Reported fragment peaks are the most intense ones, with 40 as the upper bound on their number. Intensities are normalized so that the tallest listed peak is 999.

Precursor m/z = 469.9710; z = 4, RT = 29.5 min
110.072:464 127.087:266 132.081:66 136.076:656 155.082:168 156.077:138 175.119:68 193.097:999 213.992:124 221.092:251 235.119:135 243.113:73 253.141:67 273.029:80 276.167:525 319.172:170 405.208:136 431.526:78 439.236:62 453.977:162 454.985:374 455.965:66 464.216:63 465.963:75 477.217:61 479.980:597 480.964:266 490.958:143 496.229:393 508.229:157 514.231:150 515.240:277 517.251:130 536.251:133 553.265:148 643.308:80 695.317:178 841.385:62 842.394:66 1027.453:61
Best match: GYLGPPHQGPPMHHASGH, probability 0.90
Molecular formula: C83H117N27O22S
Calculated mass: 1875.8587 Da
Precursor mass error: -2.0 ppm
Bond coverage: 8 of 17
Source protein: Cleavage stimulation factor subunit 2 tau variant (CSTF2T, Q9H0L4)
Location: 353-370
Species: Homo sapiens
Precursor neutral mass: 1875.855 Da
Fragment assignments: imm. H 110.072, internal GP-CO 127.087, imm. Y 136.076, internal GP 155.082, y1 156.077, a2 193.097, b2 221.092, internal PH 235.119, y12³⁺ 431.526, y14³⁺ 496.229, y5 508.229, y10²⁺ 514.231, y15³⁺ 515.240, internal PPHQG 517.251, y13²⁺ 695.317, y10 1027.453

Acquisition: Taxon: Homo sapiens. Fragmented using HCD.